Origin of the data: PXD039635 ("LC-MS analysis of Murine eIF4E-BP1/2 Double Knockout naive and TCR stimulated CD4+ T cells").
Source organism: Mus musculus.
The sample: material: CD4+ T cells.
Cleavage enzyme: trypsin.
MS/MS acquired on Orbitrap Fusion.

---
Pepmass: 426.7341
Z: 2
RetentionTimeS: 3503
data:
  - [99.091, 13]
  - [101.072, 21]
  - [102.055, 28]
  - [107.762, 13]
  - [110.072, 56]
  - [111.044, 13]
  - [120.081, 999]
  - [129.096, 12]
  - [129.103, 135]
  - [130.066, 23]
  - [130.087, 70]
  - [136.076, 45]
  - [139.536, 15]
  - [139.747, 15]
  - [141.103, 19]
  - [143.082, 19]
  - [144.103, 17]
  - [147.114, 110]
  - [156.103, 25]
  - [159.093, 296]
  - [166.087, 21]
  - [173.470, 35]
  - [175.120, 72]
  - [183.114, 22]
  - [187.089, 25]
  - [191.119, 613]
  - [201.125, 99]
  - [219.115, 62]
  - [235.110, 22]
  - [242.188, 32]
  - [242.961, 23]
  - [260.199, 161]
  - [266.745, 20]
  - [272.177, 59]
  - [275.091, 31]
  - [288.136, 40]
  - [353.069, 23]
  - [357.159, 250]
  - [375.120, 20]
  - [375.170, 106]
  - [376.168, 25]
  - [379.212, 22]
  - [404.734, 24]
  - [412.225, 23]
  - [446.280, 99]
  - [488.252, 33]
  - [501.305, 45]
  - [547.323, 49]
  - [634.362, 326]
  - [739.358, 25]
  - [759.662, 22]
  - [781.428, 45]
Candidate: AFSTWLK
P(correct): 99%
Mods: none; Elemental formula: C42H61N9O10; Error: -0.6 ppm; Intensity explained: 78%; Taxon: Mus musculus; Order not shown by the fragments: none
Identified fragments:
120.08,Imm-F
129.10,y1-H2O
130.09,y1-NH3
147.11,y1
159.09,Imm-W
191.12,a2
219.12,b2
235.11,internal FS
242.19,y2-H2O
260.20,y2
288.14,b3-H2O
357.16,internal STW-H2O
375.17,internal STW
446.28,y3
488.25,internal STWL
547.32,y4
634.36,y5
781.43,y6